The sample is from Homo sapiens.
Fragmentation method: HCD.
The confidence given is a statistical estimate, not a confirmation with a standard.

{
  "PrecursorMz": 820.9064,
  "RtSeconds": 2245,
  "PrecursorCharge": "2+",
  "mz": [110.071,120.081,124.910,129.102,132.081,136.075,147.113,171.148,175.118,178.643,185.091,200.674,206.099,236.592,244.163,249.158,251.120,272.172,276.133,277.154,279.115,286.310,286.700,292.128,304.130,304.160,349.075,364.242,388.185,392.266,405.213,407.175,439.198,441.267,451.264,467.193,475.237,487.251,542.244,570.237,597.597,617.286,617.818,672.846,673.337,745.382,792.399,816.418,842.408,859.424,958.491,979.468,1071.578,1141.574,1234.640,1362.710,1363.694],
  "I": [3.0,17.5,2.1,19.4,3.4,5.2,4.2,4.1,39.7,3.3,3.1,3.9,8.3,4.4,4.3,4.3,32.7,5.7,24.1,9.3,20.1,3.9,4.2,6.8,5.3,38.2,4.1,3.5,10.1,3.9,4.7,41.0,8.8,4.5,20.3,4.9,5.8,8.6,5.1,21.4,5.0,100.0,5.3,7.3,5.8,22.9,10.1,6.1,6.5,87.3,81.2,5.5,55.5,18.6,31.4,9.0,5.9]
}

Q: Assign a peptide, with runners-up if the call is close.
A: MFQYLVNKPSEER [very high, 99%]

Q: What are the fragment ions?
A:
175.12	y1
304.16	y2
617.29	y5
745.38	y6
859.42	y7
958.49	y8
1071.58	y9
1234.64	y10
617.82	y10++
279.12	b2
407.18	b3
570.24	b4
672.85	y11-H2O++
673.34	y11-NH3++
251.12	a2
542.24	a4
185.09	PS internal
249.16	YL-CO internal
276.13	FQ internal
277.15	YL internal
292.13	QY internal
405.21	QYL internal
439.20	FQY internal
120.08	imm. F
136.08	imm. Y

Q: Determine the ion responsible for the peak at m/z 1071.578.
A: The signal at m/z 1071.578 is annotated y9: the last 9 residues (LVNKPSEER), charge 1+.

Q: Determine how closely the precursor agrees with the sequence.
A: The m/z should be 820.9087 in theory, so the error is -2.8 ppm.